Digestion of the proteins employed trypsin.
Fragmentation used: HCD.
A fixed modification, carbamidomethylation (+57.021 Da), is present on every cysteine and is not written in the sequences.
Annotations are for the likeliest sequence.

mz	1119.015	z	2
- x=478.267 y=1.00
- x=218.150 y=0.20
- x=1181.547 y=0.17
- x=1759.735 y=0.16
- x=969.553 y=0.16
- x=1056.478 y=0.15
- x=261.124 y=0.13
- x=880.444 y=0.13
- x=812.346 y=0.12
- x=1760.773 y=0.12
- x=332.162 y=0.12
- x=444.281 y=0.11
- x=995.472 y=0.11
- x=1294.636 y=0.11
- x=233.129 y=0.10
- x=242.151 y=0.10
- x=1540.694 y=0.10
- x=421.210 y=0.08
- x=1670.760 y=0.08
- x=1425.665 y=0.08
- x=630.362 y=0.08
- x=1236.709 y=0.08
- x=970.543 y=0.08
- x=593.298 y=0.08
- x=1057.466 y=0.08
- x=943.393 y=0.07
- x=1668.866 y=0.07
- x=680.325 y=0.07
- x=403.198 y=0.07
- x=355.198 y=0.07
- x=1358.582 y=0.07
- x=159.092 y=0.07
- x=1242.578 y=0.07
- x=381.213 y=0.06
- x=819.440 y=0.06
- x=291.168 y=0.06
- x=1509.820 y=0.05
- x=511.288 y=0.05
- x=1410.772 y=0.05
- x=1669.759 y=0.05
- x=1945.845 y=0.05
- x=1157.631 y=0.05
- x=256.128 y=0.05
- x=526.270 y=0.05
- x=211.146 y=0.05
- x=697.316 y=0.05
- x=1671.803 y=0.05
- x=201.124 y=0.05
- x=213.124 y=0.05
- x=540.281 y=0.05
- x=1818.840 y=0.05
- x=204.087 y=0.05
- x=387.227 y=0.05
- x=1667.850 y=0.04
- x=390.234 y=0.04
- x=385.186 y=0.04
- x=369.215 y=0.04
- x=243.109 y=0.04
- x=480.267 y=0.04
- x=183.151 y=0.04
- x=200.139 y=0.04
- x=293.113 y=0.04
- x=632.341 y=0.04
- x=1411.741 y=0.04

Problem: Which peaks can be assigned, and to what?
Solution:
* 218.15 = y2
* 381.21 = y3
* 478.27 = y4
* 593.30 = y5
* 680.33 = y6
* 880.44 = y8
* 995.47 = y9
* 1181.55 = y10
* 1294.64 = y11
* 1425.67 = y12
* 1540.69 = y13
* 1669.76 = y14
* 1945.85 = y16
* 421.21 = b3
* 697.32 = b5
* 812.35 = b6
* 943.39 = b7
* 1056.48 = b8
* 1759.74 = b14
* 200.14 = y2-H2O
* 201.12 = y2-NH3
* 403.20 = b3-H2O
* 233.13 = PY-CO internal
* 261.12 = PY internal
* 293.11 = YE internal
* 332.16 = PYA internal
* 159.09 = imm W
* 1670.76 = y14 isotope

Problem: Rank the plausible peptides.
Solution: KYEFEDMLWDSLSDPYAK
Confidence in the match: firm